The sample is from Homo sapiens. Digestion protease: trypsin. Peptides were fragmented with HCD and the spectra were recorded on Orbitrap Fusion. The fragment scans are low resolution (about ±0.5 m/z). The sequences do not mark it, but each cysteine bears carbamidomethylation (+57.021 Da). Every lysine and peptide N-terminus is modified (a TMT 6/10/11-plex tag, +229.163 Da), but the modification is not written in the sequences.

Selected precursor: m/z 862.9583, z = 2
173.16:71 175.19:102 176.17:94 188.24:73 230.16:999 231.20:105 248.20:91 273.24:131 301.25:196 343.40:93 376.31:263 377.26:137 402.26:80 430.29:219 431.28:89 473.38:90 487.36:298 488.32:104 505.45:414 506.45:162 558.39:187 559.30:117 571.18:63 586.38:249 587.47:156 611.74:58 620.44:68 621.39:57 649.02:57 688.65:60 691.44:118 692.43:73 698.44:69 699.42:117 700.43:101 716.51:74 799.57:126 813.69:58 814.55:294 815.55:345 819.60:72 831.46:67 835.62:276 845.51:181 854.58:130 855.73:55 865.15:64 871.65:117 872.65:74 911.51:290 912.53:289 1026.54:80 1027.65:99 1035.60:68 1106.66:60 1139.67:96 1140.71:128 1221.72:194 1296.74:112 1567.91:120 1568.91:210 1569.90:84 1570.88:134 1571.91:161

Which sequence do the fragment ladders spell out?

Neutral precursor mass: 1723.902 Da, from m/z 862.9583 at charge 2+.

From the C-terminus, the y series, with water plus one proton (19.018) as its origin:
y1 376.31: +357.29 = K(+229.16)
y2 505.45: +129.14 = E
y3 620.44: +114.99 = D
y4 691.44: +71.00 = A
y6 911.51: +220.07 = a gap (could be G + Y, in either order)
y7 1026.54: +115.03 = D
y8 1139.67: +113.13 = L/I
Last y -> MH+ (whole peptide): 585.24 = unidentified residues

b ions read from the N-terminal end; the starting point is a proton (1.007):
b1 301.25: +300.24 = A with the terminal +229.16
b2 430.29: +129.04 = E
b3 487.36: +57.07 = G
b4 586.38: +99.02 = V
b5 699.42: +113.04 = L/I
b6 814.55: +115.13 = D
b7 871.65: +57.10 = G

Joining the ladders at b 871.65 and y 691.44: 162.83 = Y

Sequence matched: AEGVIDGYADEK (theoretical mass 1723.903 Da). The masses do not tell L from I, so that choice is not read from the ladders.

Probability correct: 0.99
What each peak is: 273.24: a1; 301.25: b1; 376.31: y1; 402.26: a2; 430.29: b2; 431.28: b2 isotope; 487.36: b3; 505.45: y2; 506.45: y2 isotope; 558.39: a4; 586.38: b4; 620.44: y3; 691.44: y4; 699.42: b5; 814.55: b6; 871.65: b7; 872.65: b7 isotope; 911.51: y6; 1026.54: y7; 1139.67: y8; 1221.72: y9-NH3